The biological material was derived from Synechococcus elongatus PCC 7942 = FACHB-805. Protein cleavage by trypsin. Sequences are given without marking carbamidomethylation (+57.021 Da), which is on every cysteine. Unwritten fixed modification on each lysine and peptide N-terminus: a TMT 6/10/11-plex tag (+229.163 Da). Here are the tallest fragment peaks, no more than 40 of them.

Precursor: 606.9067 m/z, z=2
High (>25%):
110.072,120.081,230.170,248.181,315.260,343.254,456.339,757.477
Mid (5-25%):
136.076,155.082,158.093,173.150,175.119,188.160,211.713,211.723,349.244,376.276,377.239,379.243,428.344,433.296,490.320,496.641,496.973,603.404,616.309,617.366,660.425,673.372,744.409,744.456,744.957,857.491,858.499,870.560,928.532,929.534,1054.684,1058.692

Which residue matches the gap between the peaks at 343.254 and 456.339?
The distance between the peaks is 113.085, which fits the residue mass of leucine or isoleucine (L/I), 113.084.

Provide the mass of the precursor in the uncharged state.
The calculation (m/z − 1.00728) × 2 returns 1211.799 Da.

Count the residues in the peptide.
Peptide length = 8 residues.

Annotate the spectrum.
y_1+ +K (376.276), y_2+ +G (433.296), y_3+ +G (490.320), y_4+ +L (603.404), y_5+ +G (660.425), y_6+ +P (757.477), y_6++ (379.243), y_7+ +I (870.560), b_1+ +L (343.254), b_2+ +I (456.339), a_1+ (315.260), a_2+ (428.344), cleaved tag (230.170)

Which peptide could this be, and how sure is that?
1. LIPGLGGK (almost certain, 99%)